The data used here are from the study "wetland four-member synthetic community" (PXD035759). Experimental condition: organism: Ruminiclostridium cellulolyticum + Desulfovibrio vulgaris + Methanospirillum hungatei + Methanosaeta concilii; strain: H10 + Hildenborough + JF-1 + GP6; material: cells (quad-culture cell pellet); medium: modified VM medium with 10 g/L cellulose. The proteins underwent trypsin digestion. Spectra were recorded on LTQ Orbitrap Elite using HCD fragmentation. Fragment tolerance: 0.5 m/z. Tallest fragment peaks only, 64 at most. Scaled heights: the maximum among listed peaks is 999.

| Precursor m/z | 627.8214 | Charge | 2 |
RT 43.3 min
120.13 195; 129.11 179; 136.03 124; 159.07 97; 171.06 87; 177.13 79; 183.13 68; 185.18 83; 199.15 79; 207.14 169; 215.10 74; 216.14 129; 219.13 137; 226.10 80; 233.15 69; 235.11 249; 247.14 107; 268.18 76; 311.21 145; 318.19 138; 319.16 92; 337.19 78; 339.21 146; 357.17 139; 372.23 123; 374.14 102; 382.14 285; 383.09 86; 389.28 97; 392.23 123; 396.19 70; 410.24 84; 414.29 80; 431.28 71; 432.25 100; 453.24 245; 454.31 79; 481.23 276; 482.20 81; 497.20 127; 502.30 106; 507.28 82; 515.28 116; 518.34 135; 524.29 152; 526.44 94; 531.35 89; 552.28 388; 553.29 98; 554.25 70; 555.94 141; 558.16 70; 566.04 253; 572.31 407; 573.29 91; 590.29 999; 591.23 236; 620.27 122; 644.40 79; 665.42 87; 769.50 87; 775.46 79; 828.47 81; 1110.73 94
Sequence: AYFVAIPTSAGTG
Match confidence: 0.99
Formula: C58H87N13O18
Explained intensity: 52%
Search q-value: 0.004
From protein: Aldehyde-alcohol dehydrogenase (Ccel_3198, B8I0G2)
Protein positions: 594-606
Taxon: Ruminiclostridium cellulolyticum
Neutral mass: 1253.628 Da
Termini: one end was not made by the enzyme
Order not fixed by the main ion series: A1-Y2, P7-T8, S9-G11, T12-G13
Peak annotations: 120.13 [imm F], 136.03 [imm Y], 159.07 [y(2)-H2O], 177.13 [y(2)], 207.14 [a(2)], 216.14 [y(3)-H2O], 235.11 [b(2)], 374.14 [y(5)-H2O], 382.14 [b(3)], 383.09 [b(3) isotope], 392.23 [y(5)], 453.24 [a(4)], 481.23 [b(4)], 482.20 [b(4) isotope], 524.29 [a(5)], 552.28 [b(5)], 553.29 [b(5) isotope], 572.31 [y(7)-H2O], 573.29 [y(7)-H2O isotope], 590.29 [y(7)], 591.23 [y(7) isotope], 665.42 [b(6)]